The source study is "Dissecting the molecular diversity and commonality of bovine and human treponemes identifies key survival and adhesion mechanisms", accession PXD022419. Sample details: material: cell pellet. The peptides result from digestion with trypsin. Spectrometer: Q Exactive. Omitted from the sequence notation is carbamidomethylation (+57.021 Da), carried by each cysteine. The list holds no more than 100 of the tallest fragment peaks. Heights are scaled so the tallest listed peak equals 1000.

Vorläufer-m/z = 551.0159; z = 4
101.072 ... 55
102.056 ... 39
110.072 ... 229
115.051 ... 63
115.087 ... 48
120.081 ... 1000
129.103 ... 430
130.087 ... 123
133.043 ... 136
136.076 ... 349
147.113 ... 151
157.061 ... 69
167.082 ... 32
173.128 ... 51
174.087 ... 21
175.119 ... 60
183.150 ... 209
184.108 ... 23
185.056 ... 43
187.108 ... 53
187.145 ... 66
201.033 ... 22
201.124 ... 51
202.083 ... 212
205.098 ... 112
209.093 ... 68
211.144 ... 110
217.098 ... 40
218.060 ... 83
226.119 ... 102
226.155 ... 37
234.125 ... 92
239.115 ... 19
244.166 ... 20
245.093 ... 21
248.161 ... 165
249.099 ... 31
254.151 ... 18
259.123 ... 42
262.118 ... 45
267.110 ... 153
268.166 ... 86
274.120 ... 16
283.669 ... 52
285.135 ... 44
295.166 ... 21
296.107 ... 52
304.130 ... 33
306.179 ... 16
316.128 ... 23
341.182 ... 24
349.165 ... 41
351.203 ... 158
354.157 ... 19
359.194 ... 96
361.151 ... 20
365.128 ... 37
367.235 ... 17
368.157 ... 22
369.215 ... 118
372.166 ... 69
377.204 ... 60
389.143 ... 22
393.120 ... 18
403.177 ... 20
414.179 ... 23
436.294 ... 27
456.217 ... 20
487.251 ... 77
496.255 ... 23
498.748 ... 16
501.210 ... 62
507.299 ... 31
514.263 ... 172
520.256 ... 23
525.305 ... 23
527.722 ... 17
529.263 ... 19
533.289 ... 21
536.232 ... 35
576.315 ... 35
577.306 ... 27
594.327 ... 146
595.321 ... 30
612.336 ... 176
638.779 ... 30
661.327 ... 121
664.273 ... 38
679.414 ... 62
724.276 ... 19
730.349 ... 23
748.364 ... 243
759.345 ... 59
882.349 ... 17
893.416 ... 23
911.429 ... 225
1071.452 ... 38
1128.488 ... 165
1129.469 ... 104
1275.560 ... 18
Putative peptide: DKPLGTISNFGCYSFHETK - high
Theoretical neutral mass: 2200.0259 Da
Precursor error: +3.9 ppm
Matched intensity: 76%
Backbone bonds with an ion: 12 of 18
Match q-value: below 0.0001
Precursor neutral mass: 2200.034 Da
Order not shown by the fragments: D1-P3, L4-T6, I7-N9
Fragment ions:
102.056 → immonium E
110.072 → immonium H
120.081 → immonium F
129.103 → y1-H2O
130.087 → y1-NH3
133.043 → immonium C(cam)
136.076 → immonium Y
147.113 → y1
173.128 → int IS-CO
174.087 → int SN-CO
183.150 → int PL-CO
201.124 → int IS
202.083 → int SN
205.098 → int FG
211.144 → int PL
218.060 → int GC
226.119 → b2-H2O
226.155 → int KP
234.125 → int NF-CO
239.115 → int HE-CO
248.161 → y2
249.099 → int HE-H2O
262.118 → int NF
267.110 → int HE
268.166 → int PLG
285.135 → int FH
341.182 → b3
354.157 → int SFH-H2O
359.194 → y3-H2O
365.128 → int FGC
368.157 → int HET
369.215 → int PLGT
372.166 → int SFH
377.204 → y3
414.179 → int FHE
456.217 → y7²⁺
496.255 → y4-H2O
501.210 → int SFHE
514.263 → y4
527.722 → y8-NH3²⁺
536.232 → y8²⁺
594.327 → b6-H2O
612.336 → b6
661.327 → y5
730.349 → y6-H2O
748.364 → y6
893.416 → y7-H2O
911.429 → y7
1071.452 → y8
1128.488 → y9
1275.560 → y10